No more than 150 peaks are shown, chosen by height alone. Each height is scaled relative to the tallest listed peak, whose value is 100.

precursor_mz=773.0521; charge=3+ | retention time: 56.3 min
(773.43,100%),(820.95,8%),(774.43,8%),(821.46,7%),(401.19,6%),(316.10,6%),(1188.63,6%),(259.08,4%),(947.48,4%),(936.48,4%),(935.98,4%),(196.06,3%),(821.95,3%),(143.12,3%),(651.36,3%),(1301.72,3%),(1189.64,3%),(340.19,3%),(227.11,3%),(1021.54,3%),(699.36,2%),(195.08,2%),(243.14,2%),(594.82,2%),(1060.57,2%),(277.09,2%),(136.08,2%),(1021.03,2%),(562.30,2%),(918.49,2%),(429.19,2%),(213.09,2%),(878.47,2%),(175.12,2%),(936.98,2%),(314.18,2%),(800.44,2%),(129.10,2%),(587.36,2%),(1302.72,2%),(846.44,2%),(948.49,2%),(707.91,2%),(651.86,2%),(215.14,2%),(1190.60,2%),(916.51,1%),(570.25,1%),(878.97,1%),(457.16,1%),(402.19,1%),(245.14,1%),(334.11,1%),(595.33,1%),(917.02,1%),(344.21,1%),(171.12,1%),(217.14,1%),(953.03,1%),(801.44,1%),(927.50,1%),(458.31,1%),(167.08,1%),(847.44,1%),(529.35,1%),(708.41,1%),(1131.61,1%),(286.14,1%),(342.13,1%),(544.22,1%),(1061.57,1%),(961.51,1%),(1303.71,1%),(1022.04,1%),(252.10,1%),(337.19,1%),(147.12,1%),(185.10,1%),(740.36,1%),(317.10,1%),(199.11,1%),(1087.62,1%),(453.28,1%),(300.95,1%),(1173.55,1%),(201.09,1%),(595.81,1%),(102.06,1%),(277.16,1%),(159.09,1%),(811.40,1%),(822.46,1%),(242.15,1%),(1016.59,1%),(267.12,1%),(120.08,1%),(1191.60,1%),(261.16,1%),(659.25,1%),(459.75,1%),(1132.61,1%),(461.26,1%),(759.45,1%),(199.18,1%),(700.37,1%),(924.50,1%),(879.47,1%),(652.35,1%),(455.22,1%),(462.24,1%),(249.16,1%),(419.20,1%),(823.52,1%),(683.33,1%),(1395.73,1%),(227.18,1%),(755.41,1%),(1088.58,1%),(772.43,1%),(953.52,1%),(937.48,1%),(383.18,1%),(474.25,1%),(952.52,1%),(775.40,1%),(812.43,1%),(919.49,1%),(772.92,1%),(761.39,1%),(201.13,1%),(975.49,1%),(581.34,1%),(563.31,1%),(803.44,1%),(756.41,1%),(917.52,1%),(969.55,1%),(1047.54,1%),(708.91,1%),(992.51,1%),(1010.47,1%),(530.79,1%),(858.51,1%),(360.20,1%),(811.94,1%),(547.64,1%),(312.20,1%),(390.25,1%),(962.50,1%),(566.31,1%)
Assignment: EM(+15.99)GIDDPEILGAITFHTTGQR 99%
Modified residues: oxidation on M2
Elemental formula: C99H157N27O35S
Calculated mass: 2316.1056 Da
Error: +12.4 ppm
Explained intensity: 42%
Cleavages seen: 17 of 20
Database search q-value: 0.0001
Protein: bis(5'-nucleosyl)-tetraphosphatase (symmetrical) (yqeK, A0A1D2LGG1)
Position in protein: 94-114
Observed mass: 2316.134 Da
Stretches of unproven order: E1-M2, P7-E8, G19-Q20
Fragment annotation:
ion	m/z
y1	175.12
y3	360.20
y4	461.26
y5	562.30
y6	699.36
y7	846.44
y8	947.48
y8++	474.25
y9	1060.57
y9++	530.79
y10	1131.61
y10++	566.31
y11	1188.63
y11++	594.82
y12	1301.72
y12++	651.36
y13++	707.91
y15++	820.95
y16++	878.47
y17++	935.98
y19++	1021.03
b2	277.09
b3	334.11
y15-H2O++	811.94
y15-NH3++	812.43
b2-CH4SO	213.09
b2-H2O	259.08
b3-H2O	316.10
b4-H2O	429.19
b5-H2O	544.22
b6-H2O	659.25
a1	102.06
internal GI-CO	143.12
internal GI	171.12
internal PE-CO	199.11
internal IL-CO	199.18
internal IT	215.14
internal PE	227.11
internal IL	227.18
internal LGA	242.15
internal EI	243.14
internal GID	286.14
internal PEI	340.19
internal DPE	342.13
internal PEIL	453.28
internal DPEI	455.22
internal DDPE	457.16
internal PEILGA	581.34
F immonium	120.08
b3-H2O M+1	317.10
y5 M+1	563.31
y11++ M+1	595.33
y12++ M+1	651.86
y6 M+1	700.37
y13++ M+1	708.41
y13++ M+2	708.91
y15++ M+1	821.46
y15++ M+2	821.95
y15++ M+3	822.46
y7 M+1	847.44
y16++ M+1	878.97
y16++ M+2	879.47
y17++ M+1	936.48
y17++ M+2	936.98
y17++ M+3	937.48
y8 M+1	948.49
y19++ M+1	1021.54
y19++ M+2	1022.04
y9 M+1	1061.57
y10 M+1	1132.61
y11 M+1	1189.64
y12 M+1	1302.72
y12 M+2	1303.71

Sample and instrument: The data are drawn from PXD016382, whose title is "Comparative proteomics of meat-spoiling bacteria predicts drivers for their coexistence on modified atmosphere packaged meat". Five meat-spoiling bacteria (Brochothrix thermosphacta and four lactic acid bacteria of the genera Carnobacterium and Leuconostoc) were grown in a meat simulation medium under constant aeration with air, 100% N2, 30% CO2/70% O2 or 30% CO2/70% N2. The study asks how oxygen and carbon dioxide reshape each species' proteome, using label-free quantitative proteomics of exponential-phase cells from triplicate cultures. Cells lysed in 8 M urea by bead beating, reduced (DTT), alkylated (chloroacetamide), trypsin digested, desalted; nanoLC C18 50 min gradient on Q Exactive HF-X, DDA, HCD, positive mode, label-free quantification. Conditions of this sample: material: bacterial cells; medium: meat simulation medium; time: exponential growth phase. Enzymatic digestion was performed using trypsin. Fragmentation was carried out by HCD, with Q Exactive HF-X as the instrument.